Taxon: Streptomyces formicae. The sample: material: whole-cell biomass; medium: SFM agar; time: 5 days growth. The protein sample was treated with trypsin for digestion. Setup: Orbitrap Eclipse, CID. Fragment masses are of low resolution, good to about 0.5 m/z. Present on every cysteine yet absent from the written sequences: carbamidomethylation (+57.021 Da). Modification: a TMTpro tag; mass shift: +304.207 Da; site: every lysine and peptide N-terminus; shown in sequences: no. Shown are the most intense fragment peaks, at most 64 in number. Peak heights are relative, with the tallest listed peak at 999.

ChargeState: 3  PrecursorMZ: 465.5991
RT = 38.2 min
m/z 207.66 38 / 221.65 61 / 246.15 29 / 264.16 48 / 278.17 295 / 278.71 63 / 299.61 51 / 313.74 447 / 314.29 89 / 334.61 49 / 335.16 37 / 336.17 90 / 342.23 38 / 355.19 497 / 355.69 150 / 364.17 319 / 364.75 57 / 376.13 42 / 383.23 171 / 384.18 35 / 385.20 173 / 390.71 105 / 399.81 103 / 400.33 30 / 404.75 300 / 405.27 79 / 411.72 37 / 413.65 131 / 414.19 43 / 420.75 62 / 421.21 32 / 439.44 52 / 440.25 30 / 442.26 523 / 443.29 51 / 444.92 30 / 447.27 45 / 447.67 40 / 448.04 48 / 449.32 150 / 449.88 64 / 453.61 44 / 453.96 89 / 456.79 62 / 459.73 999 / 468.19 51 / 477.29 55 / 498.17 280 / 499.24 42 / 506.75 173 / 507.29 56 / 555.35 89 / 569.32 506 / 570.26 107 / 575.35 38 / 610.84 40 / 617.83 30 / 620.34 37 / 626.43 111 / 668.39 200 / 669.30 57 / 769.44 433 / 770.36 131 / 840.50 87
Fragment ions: p-H2O+++ = 459.73, b(1) = 442.26, y(5) = 569.32, b(3)++ = 313.74, y(7) = 769.44, b(4)++ = 364.17, b(5)-H2O++ = 404.75, b(2)++ = 278.17, y(4) = 498.17, y(6) = 668.39, y(7)++ = 385.20, b(7)++ = 506.75, y(3) = 383.23, b(6)++ = 449.32, b(5)++ = 413.65, y(7) isotope = 770.36, b(3) = 626.43, y(5) isotope = 570.26, b(2) = 555.35, y(8) = 840.50, y(8)++ = 420.75, y(6) isotope = 669.30, y(9)++ = 477.29, b(1) isotope = 443.29, y(4) isotope = 499.24, b(9)++ = 610.84, b(8)++ = 575.35, y(3) isotope = 384.18, y(2) = 246.15
Likeliest peptide: HLATVADHAR - 0.99
PTMs: only the fixed ones
Chemical formula: C54[13C]7H100N18[15N]2O17
Theoretical neutral mass: 1393.7751 Da
Precursor error: +0.3 ppm
Intensity explained: 71%
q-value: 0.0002
Protein's organism: Streptomyces formicae
Precursor neutral mass: 1393.775 Da
Residues whose order the peaks leave open: none